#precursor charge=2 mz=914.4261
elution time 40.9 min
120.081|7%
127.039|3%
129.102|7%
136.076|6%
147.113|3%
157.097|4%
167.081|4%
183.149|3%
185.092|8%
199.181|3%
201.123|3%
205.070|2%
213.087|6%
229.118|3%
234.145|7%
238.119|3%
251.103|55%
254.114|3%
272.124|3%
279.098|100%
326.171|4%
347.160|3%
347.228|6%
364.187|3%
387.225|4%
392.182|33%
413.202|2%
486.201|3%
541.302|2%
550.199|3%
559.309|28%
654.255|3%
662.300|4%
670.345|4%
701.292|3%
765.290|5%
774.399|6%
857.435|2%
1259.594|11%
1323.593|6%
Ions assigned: 147.11: y(1) +K; 234.15: y(2) +S; 347.23: y(3) +L; 559.31: y(5) +PD; 774.40: y(7) +SQ; 1323.59: y(12); 662.30: y(12)++; 279.10: b(2) +DY; 392.18: b(3) +L; 129.10: y(1)-H2O; 541.30: y(5)-H2O; 670.35: y(6)-NH3; 1259.59: y(12)-CH4SO; 251.10: a(2); 364.19: a(3); 157.10: internal PS-CO; 167.08: internal PS-H2O; 185.09: internal PS; 201.12: internal LS; 213.09: internal PD; 229.12: internal DL; 254.11: internal PSS-H2O; 272.12: internal PSS; 326.17: internal PDL; 413.20: internal PDLS; 550.20: internal PSSM[Oxidation]M; 136.08: Imm-Y
Top candidate: DYLLPSSM[Oxidation]MSQPDLSK, more likely than not, 65%; alternatively DYLLPSSMM[Oxidation]SQPDLSK, less likely, 35%
Protein match: 60S ribosomal protein (AA0117_g3753, A0A177DWF9)
Precursor neutral mass: 1826.838 Da

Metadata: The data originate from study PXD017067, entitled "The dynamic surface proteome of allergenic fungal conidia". Recorded for this sample: organism: Alternaria alternata; material: resting conidia. Proteins were subjected to digestion with trypsin. Instrument = Q Exactive.